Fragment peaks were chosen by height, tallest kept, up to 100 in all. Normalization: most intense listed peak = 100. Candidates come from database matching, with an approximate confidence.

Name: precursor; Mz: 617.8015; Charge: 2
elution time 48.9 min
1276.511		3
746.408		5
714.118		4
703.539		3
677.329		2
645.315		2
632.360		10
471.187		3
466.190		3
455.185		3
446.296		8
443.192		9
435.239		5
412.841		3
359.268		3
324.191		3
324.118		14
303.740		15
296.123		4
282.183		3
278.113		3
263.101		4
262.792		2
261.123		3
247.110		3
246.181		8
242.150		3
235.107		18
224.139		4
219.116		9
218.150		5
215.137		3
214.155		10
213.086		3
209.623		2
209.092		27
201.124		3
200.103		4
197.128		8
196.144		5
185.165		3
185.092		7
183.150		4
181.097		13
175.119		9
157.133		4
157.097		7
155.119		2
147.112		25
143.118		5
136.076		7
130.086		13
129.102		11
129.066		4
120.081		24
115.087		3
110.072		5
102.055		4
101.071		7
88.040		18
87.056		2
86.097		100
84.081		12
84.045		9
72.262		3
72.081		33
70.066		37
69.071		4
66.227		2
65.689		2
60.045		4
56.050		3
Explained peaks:
y1+ +K	147.11
y2+ +V	246.18
y3+ +L	359.27
y4+ +S	446.30
y6+ +GE	632.36
y7+ +N	746.41
y1-H2O+	129.10
y1-NH3+	130.09
b2-H2O+	209.09
b3-H2O+	324.12
b4-H2O+	471.19
a1+	102.06
internal PD-CO	185.09
internal SL	201.12
internal PD	213.09
internal DF-CO	235.11
internal DF	263.10
immonium S	60.05
immonium P	70.07
immonium V	72.08
immonium E-H2O	84.05
immonium K-NH3	84.08
immonium L/I	86.10
immonium N	87.06
immonium D	88.04
immonium F	120.08
Candidate sequences:
1. EPDFNGESLVK (confident)
Calculated mass: 1233.5877 Da | Bond coverage: 6 of 10 | Protein match: UDP-N-acetylglucosamine--N-acetylmuramyl-(pentapeptide) pyrophosphoryl-undecaprenol N-acetylglucosamine transferase (murG, A0A3F3H6F6) | Residues: 315-325 | Taxon: Fructobacillus tropaeoli

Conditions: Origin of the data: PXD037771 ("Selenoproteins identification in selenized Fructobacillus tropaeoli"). The sample was obtained from Fructobacillus tropaeoli. Experimental condition: strain: CRL 2034; material: cell-free extract; medium: MRSf; time: 24 h growth; extract: size-exclusion chromatography selenium peak fraction, trypsin digest. Peptides were produced with trypsin as the protease. Measured on Q Exactive HF (HCD).